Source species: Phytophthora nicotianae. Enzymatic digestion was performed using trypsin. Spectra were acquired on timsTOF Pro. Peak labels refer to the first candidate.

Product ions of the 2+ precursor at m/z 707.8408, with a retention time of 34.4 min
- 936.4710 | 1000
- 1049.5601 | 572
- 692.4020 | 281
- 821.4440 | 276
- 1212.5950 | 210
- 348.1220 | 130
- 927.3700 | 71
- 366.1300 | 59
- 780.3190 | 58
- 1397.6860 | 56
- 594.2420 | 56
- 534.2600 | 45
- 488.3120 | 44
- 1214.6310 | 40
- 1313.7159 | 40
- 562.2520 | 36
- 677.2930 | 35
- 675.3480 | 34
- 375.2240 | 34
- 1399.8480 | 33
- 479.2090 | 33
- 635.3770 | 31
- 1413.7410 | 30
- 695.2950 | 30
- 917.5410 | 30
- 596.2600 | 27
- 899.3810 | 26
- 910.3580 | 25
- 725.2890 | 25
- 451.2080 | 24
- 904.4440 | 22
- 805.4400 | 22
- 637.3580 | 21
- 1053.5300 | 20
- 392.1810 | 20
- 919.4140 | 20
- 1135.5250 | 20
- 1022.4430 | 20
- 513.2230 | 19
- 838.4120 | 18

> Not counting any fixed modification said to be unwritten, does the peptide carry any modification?
Modifications to report: none.

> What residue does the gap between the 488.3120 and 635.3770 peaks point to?
Between the peaks lies a gap of 147.0650, matching phenylalanine (F), for which the residue mass is 147.0684.

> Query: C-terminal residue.
K = lysine.

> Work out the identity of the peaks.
[(348.1220, "b3-H2O"), (366.1300, "b3"), (375.2240, "y3"), (392.1810, "internal YLD"), (479.2090, "b4"), (488.3120, "y4"), (594.2420, "b5"), (635.3770, "y5"), (692.4020, "y6"), (780.3190, "b7"), (821.4440, "y7"), (899.3810, "a8"), (927.3700, "b8"), (936.4710, "y8"), (1022.4430, "b9-H2O"), (1049.5601, "y9"), (1135.5250, "b10-H2O"), (1212.5950, "y10")]

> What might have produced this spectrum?
DSYLDEGFILDK
Est. probability: 0.90
Could also be: DSYLDEGFLLDK [0.05]
These differ only by I and L, which have the same mass.

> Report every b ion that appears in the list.
b3, b4, b5, b7 and b8.

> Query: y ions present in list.
y3, y4, y5, y6, y7, y8, y9 and y10.

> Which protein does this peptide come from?
CCT-beta (L915_03037, W2HFA9), residues 224 to 235 (shared; other genes: 3).

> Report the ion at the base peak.
m/z 936.4710 is labelled y8, which refers to the last 8 residues (DEGFILDK), charge 1+.